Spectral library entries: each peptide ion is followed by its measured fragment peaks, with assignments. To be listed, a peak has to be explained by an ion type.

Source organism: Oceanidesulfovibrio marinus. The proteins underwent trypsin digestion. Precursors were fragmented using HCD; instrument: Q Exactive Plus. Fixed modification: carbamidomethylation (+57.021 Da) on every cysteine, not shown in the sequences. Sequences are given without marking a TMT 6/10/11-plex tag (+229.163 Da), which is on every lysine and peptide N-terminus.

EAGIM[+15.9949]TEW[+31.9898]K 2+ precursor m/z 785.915
-----
peak 230.170 12 [intact tag]
peak 331.218 3 [a1]
peak 359.212 8 [b1]
peak 376.275 3 [y1]
peak 402.254 1 [a2]
peak 430.250 4 [b2]
peak 487.271 3 [b3]
peak 572.360 7 [a4]
peak 577.318 4 [y2-NH3]
peak 594.344 3 [y2]
peak 600.355 4 [b4]
peak 723.387 2 [y3]
peak 753.914 100 [precursor-CH4SO++]
peak 776.908 3 [precursor-H2O++]
peak 824.437 2 [y4]
peak 907.473 2 [y5-CH4SO]
peak 1077.577 2 [y7-CH4SO]
peak 1148.613 2 [y8-CH4SO]
peak 1212.610 1 [y8]
-----
ID confidence: 90%